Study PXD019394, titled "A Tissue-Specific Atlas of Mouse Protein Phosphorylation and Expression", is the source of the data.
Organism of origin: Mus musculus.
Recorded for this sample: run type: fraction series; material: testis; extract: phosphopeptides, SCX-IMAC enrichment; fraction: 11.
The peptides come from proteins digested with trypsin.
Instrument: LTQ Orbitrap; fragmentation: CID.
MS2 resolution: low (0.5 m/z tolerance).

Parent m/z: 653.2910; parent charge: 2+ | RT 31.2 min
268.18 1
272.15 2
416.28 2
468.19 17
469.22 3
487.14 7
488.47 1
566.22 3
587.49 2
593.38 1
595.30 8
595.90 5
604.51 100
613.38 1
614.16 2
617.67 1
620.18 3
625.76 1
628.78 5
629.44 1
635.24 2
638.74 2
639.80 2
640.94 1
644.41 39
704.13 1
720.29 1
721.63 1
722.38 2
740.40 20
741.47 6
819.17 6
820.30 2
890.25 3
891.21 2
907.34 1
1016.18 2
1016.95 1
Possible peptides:
1. [Gln->pyro-Glu]-QRMS[Phospho]PGVAGSPR (prob. 99%)
Modifications: cyclisation to pyroglutamate on the N-terminus and phosphorylation on S4; Theoretical neutral mass: 1304.5697 Da; Share of listed intensity explained: 78%; Backbone bonds with an ion: 3 of 11; Source protein: Nuclear receptor coactivator 2 (Ncoa2, Q61026); Measured neutral mass: 1304.567 Da
Fragment annotation: {"416.28": "y4", "487.14": "y5", "740.40": "y8", "566.22": "b4", "819.17": "b7", "468.19": "b4-H3PO4", "1016.18": "b10-H2O", "604.51": "precursor-H3PO4²⁺", "644.41": "precursor-H2O²⁺", "741.47": "y8 iso1", "820.30": "b7 iso1"}